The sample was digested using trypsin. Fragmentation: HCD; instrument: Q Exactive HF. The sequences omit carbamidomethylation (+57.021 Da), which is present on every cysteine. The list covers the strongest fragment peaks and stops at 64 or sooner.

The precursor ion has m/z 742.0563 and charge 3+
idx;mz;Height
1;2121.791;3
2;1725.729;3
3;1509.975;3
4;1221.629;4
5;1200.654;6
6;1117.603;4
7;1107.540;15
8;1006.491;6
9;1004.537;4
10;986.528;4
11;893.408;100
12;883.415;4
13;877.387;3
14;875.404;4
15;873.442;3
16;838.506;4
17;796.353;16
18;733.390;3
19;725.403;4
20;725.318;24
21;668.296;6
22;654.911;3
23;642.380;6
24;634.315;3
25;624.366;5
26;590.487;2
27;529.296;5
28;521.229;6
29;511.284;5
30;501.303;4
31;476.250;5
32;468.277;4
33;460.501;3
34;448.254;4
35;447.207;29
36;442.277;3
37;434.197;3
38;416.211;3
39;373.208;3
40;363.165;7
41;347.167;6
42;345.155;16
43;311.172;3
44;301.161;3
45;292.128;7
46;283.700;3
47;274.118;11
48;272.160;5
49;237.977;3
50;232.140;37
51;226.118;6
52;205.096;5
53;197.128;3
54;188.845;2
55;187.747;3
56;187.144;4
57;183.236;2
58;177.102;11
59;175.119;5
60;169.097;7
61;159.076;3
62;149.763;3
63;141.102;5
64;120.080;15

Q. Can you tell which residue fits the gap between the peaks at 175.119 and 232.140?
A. A difference of 57.021 is observed; it matches glycine (G), residue mass 57.021.

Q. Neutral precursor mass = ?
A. 2223.147 Da, which is the difference m/z − 1.00728 multiplied by 3.

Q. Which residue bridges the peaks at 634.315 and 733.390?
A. Difference 99.075, in line with valine (V) (residue mass 99.068).

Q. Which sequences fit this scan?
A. GFSAITGVTGLLTLPAGFSSN(deam)GR 99%

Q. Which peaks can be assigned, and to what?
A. {"y1+": 175.119, "y2+": 232.140, "y3+": 347.167, "y4+": 434.197, "y5+": 521.229, "y6+": 668.296, "y7+": 725.318, "y8+": 796.353, "y9+": 893.408, "y9++": 447.207, "y10+": 1006.491, "y11+": 1107.540, "b2+": 205.096, "b3+": 292.128, "b4+": 363.165, "b5+": 476.250, "b7+": 634.315, "b8+": 733.390, "b11+": 1004.537, "y9-H2O+": 875.404, "b3-H2O+": 274.118, "b4-H2O+": 345.155, "b10-H2O+": 873.442, "b11-H2O+": 986.528, "b13-H2O+": 1200.654, "a2+": 177.102, "a5+": 448.254, "internal-PA-CO": 141.102, "internal-SA": 159.076, "internal-PA": 169.097, "internal-PAG": 226.118, "internal-SAI": 272.160, "internal-SAIT": 373.208, "imm F": 120.080}

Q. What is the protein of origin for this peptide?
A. Uncharacterized protein (NVIE_027040, A0A060HVB6), residues 101 to 123.

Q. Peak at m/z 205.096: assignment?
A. For m/z 205.096, the assignment is b2+: the first 2 residues (GF), charge 1+.

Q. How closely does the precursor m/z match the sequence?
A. We calculate m/z 742.0585, so the error is -2.9 ppm.